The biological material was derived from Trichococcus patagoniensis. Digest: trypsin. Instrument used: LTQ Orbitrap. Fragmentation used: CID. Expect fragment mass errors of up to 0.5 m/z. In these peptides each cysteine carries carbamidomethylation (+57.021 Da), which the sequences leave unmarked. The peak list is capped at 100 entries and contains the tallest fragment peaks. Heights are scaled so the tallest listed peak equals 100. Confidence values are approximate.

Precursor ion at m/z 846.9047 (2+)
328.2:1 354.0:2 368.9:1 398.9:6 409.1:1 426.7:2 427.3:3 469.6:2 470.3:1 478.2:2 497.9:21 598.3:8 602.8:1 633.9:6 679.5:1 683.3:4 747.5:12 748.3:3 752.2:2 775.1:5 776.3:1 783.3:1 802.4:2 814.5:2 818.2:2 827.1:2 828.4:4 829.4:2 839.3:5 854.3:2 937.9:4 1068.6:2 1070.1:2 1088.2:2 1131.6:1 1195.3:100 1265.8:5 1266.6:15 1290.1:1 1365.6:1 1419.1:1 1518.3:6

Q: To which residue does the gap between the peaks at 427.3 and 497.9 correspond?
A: The gap comes to 70.6. The residue that fits is alanine (A), residue mass 71.0.

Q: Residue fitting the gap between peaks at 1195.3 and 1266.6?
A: Taking the difference yields 71.3, in agreement with alanine (A), residue mass 71.0.

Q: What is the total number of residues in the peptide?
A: The peptide has 15 residues.

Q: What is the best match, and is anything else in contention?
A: VVEVAPCVSM(ox)SDEVR [firm]

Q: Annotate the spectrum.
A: 398.9 a4, 427.3 b4, 497.9 b5, 598.3 y10²⁺, 633.9 y11²⁺, 683.3 y12²⁺, 747.5 y13²⁺, 752.2 y6, 839.3 y7, 1195.3 y10, 1266.6 y11, 1518.3 b14

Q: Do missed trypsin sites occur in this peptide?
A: Missed cleavages: none.